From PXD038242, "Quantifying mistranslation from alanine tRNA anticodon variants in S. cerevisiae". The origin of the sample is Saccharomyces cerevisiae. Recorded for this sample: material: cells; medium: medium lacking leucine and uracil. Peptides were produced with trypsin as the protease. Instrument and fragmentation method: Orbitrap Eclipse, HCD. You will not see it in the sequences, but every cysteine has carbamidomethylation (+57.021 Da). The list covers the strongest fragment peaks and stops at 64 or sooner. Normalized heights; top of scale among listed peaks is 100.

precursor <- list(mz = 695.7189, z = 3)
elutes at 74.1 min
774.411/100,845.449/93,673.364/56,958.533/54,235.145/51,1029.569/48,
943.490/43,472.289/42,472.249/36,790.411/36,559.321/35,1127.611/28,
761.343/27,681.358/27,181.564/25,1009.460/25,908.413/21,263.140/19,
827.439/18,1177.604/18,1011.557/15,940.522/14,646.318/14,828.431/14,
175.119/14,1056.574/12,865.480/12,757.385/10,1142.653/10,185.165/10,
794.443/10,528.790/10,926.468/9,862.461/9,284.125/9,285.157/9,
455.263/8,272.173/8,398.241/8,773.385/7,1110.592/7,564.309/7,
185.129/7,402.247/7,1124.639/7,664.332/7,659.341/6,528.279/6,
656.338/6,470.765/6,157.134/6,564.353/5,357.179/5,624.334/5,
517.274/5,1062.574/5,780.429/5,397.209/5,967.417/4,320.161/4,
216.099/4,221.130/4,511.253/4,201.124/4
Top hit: YVGPELNK[Acetyl]LALATNSPSLR (0.99)
PTMs: acetylation on K8
Elemental formula: C93H153N25O29
Theoretical neutral mass: 2084.1266 Da
Bond coverage: 13 of 18
Protein: U3 small nucleolar RNA-associated protein 13 (UTP13, Q05946)
Location: 345-363
Observed mass: 2084.135 Da
Order not shown by the fragments: Y1-V2, P4-L6, P16-L18
Interpreted peaks:
m/z 175.119: y(1)
m/z 472.289: y(4)
m/z 559.321: y(5)
m/z 673.364: y(6)
m/z 774.411: y(7)
m/z 845.449: y(8)
m/z 958.533: y(9)
m/z 1029.569: y(10)
m/z 1142.653: y(11)
m/z 263.140: b(2)
m/z 320.161: b(3)
m/z 659.341: b(6)
m/z 773.385: b(7)
m/z 943.490: b(8)
m/z 472.249: b(8)++
m/z 1056.574: b(9)
m/z 528.790: b(9)++
m/z 1127.611: b(10)
m/z 564.309: b(10)++
m/z 455.263: y(4)-NH3
m/z 656.338: y(6)-NH3
m/z 757.385: y(7)-NH3
m/z 827.439: y(8)-H2O
m/z 940.522: y(9)-H2O
m/z 470.765: y(9)-H2O++
m/z 1011.557: y(10)-H2O
m/z 1124.639: y(11)-H2O
m/z 926.468: b(8)-NH3
m/z 1110.592: b(10)-NH3
m/z 235.145: a(2)
m/z 157.134: int. LA-CO
m/z 185.129: int. LA
m/z 201.124: int. SL
m/z 216.099: int. TN
m/z 284.125: int. GPE
m/z 285.157: int. NK[Acetyl]
m/z 357.179: int. ELN
m/z 397.209: int. GPEL
m/z 398.241: int. LNK[Acetyl]
m/z 624.334: int. PELNK[Acetyl]